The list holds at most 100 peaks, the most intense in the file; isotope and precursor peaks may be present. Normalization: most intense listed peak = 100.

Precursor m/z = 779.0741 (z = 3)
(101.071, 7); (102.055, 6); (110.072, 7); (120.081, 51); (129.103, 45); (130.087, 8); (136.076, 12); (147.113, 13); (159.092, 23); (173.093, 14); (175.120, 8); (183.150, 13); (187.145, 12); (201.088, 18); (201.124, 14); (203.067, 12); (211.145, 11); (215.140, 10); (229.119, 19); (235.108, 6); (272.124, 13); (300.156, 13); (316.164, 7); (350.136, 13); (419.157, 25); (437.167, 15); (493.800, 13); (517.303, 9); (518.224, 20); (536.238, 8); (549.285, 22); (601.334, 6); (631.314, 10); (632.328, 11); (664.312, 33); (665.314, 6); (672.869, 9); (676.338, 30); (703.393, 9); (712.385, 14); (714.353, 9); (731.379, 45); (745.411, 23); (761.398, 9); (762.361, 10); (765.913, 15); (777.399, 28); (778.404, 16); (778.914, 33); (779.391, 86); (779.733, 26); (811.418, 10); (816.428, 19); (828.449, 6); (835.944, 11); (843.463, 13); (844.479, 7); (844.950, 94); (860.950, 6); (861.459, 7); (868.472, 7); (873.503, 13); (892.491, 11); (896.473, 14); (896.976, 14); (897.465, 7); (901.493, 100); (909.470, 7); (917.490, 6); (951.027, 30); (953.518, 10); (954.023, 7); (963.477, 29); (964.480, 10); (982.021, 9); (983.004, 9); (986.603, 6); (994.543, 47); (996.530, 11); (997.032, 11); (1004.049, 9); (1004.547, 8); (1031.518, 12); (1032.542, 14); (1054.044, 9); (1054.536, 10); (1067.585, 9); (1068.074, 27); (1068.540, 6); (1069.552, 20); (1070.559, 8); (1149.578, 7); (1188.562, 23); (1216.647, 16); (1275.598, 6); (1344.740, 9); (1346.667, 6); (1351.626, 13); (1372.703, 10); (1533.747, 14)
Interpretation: VEAAFGVKPEGTSVWLDGVMSR
Posterior probability: 0.90
Chemical formula: C104H163N27O32S
Calculated monoisotopic mass: 2334.1678 Da
Share of listed intensity explained: 21%
From protein: inorganic diphosphatase (ppaC, Q72BJ9)
Location: 271-292
Organism: Nitratidesulfovibrio vulgaris
Order not shown by the fragments: V1-E2, G6-K8, P9-T12, S13-V14, G18-S21
Peak labels:
imm(E)	102.06
imm(F)	120.08
imm(W)	159.09
y1	175.12
a2	201.12
b2	229.12
internal EAA	272.12
b3	300.16
y5	549.29
y6	664.31
y6+i	665.31
y7	777.40
y7+i	778.40
y17²⁺	909.47
y8	963.48
y8+i	964.48
y18²⁺	983.00
y20²⁺	1054.04
y20²⁺+i	1054.54
b11-NH3	1068.54
y10	1149.58
y14	1533.75
Probable second peptide in the scan: SDFSVIGTWKDDIKIDAEAVK, charge 3, m/z 779.74; its peaks: y1 147.11, b2 203.07, b3 350.14, b4 437.17, y5 517.30, b5 536.24, y6 632.33, y7 745.41, y8 873.50, y11 1216.65, y12 1344.74, b12 1351.63

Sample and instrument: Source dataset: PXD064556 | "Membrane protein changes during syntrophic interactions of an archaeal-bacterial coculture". Organisms in this study: Nitratidesulfovibrio vulgaris str. Hildenborough and Methanococcus maripaludis S2. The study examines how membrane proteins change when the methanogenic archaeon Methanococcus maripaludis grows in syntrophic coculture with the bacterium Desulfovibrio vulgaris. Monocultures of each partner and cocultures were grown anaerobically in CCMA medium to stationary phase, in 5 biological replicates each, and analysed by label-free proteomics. Experimental condition: material: whole cells; medium: CCMA medium, anaerobic, 37 °C; time: stationary phase. The protease used was trypsin. Instrument used: Orbitrap Exploris 480. Fragmentation used: HCD.